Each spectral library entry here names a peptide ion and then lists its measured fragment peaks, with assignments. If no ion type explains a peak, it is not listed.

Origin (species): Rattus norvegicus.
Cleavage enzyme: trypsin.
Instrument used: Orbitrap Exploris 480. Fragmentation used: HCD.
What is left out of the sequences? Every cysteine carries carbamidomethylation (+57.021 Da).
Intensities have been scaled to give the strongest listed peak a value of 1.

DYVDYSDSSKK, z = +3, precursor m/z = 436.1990
129.102,0.08 (y1-H2O)
136.076,0.25 (Y immonium)
215.101,0.12 (int. VD)
251.103,1.00 (a2)
279.097,0.18 (b2)
449.275,0.11 (y4)
465.215,0.11 (y8^2)
564.303,0.13 (y5)
651.330,0.56 (y6)
814.391,0.37 (y7)
911.404,0.08 (y8-H2O)
929.421,0.42 (y8)
Match confidence: 99%

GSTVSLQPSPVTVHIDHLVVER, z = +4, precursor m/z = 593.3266
175.118,0.18 (y1)
228.097,0.33 (b3-H2O)
381.214,0.56 (int. PSPV)
505.291,0.40 (y13^3)
534.294,0.18 (y14^3)
559.312,0.46 (y9^2)
615.372,0.22 (y5)
659.371,0.57 (y11^2)
708.904,0.26 (y12^2)
752.438,0.50 (y6)
757.432,1.00 (y13^2)
800.955,0.28 (y14^2)
849.469,0.70 (y15^2)
849.965,0.80 (y15^2 M+1)
867.466,0.49 (y7)
904.980,0.23 (y16-NH3^2)
980.549,0.54 (y8)
1117.606,0.64 (y9)
1317.746,0.22 (y11)
Match confidence: 99%

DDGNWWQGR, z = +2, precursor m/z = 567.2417
158.092,0.14 (y1-NH3)
159.092,0.15 (W immonium)
175.119,0.78 (y1)
203.066,0.11 (a2)
231.060,0.21 (b2)
232.140,0.22 (y2)
360.200,0.40 (y3)
546.277,1.00 (y4)
558.727,0.22 (parent-NH3^2)
588.200,0.09 (b5)
732.358,0.63 (y5)
846.403,0.11 (y6)
903.421,0.26 (y7)
Match confidence: 99%

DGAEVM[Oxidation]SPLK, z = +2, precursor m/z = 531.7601
130.087,0.07 (y1-NH3)
145.061,0.15 (a2)
147.113,0.19 (y1)
173.056,0.64 (b2)
201.087,0.12 (int. AE)
216.097,0.09 (a3)
226.082,0.08 (b3-H2O)
244.092,0.41 (b3)
357.250,0.43 (y3)
373.135,0.11 (b4)
444.282,0.41 (y4)
527.316,0.16 (y5-CH4SO)
591.317,0.79 (y5)
626.388,0.36 (y6-CH4SO)
672.370,0.06 (y6-H2O)
690.383,1.00 (y6)
801.416,0.30 (y7-H2O)
819.431,0.85 (y7)
Match confidence: 99%